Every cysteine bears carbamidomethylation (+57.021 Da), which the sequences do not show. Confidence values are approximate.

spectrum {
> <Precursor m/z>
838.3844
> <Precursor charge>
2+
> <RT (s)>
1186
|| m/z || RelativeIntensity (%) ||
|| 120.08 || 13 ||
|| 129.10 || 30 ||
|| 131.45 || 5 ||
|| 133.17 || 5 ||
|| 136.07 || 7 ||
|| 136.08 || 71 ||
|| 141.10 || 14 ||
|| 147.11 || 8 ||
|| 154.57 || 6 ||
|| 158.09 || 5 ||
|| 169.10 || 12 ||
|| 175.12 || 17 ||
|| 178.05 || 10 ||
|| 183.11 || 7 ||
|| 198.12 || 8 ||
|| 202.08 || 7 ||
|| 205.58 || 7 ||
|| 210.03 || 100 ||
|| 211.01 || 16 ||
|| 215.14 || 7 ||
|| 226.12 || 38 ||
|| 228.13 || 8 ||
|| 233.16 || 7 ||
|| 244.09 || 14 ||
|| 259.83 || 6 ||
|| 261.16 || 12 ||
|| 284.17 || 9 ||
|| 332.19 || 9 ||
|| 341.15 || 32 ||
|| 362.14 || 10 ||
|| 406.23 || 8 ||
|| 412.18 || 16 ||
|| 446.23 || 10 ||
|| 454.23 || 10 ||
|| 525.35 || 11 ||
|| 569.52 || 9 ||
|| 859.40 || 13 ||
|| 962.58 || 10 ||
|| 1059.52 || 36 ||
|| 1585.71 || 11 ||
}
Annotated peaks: 136.08 is Y immonium; 341.15 is int. PQD; 129.10 is y1-H2O; 412.18 is b4; 141.10 is a2; 859.40 is y7; 169.10 is b2; 261.16 is y2; 454.23 is int. PQDL; 332.19 is y3; 147.11 is y1
Proposed peptide: APQDLYESYYNANK
Est. probability: 99%
Next best: none close
Chemical formula: C75H106N18O26 | Calculated monoisotopic mass: 1674.7526 Da | Precursor mass error: +1.0 ppm | Cleavages seen: 6 of 13 | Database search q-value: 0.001

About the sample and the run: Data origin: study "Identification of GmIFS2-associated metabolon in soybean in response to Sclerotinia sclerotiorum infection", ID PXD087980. Organism of origin: Glycine max. Stem protein extract; anti-GFP magnetic bead co-IP; on-bead trypsin digestion; HLB cleanup; Easy-nLC 1000 C18 nano-LC, 150 min gradient; Q Exactive top-10 DDA, m/z 300–2000. Digestion was done with trypsin. Run on Q Exactive.